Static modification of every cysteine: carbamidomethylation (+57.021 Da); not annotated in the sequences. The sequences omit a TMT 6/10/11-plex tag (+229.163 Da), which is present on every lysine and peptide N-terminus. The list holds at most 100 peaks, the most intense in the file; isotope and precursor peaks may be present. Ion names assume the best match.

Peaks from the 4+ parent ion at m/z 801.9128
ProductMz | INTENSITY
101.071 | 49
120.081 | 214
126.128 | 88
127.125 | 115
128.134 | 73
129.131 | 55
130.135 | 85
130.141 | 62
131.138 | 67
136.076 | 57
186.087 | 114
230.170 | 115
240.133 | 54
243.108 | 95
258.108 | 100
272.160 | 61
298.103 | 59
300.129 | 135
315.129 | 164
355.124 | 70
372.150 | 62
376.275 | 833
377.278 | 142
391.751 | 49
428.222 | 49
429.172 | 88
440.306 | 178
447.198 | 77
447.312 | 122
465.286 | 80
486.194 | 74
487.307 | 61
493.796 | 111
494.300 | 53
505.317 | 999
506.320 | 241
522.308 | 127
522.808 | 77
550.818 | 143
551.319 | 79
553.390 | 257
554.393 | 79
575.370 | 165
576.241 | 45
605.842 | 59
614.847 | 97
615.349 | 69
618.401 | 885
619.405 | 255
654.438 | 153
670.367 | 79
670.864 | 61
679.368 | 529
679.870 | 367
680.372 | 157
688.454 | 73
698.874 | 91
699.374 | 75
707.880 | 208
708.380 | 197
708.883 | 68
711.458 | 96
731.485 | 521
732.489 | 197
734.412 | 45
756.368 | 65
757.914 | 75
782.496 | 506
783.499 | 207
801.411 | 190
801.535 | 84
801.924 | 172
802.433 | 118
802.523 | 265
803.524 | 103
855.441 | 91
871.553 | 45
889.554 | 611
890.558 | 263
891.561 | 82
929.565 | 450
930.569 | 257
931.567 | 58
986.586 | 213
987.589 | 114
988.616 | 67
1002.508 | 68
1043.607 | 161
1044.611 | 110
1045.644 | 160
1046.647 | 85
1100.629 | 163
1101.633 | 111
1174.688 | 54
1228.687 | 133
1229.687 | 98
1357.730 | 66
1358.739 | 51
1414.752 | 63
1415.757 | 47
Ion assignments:
- 376.275: y1
- 120.081: immonium F
- 575.370: y3
- 377.278: y1 M+1
- 447.312: y2
- 127.125: reporter ion
- 230.170: tag ion
- 855.441: b6
- 126.128: reporter ion
- 130.135: reporter ion
- 688.454: y4
- 128.134: reporter ion
- 1002.508: b7
- 131.138: reporter ion
- 756.368: b5
- 130.141: reporter ion
- 136.076: immonium Y
- 129.131: reporter ion
- 101.071: immonium Q
What it could be:
* EANPDVFYM(+15.99)SLQNSSSGALM(+15.99)LIQAK [strong, 90%]
Mods: oxidation on M9 and oxidation on M20
Theoretical neutral mass: 3203.6248 Da
Error: -0.9 ppm
Share of listed intensity explained: 16%
Stretches of unproven order: E1-D5, Y8-L21

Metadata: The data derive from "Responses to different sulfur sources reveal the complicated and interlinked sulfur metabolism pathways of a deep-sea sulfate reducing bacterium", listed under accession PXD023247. The analysed material came from Oceanidesulfovibrio marinus. The sample: run type: fraction series; strain: CS1; material: cells. The proteins had been digested by trypsin. Instrument: Q Exactive Plus; fragmentation: HCD.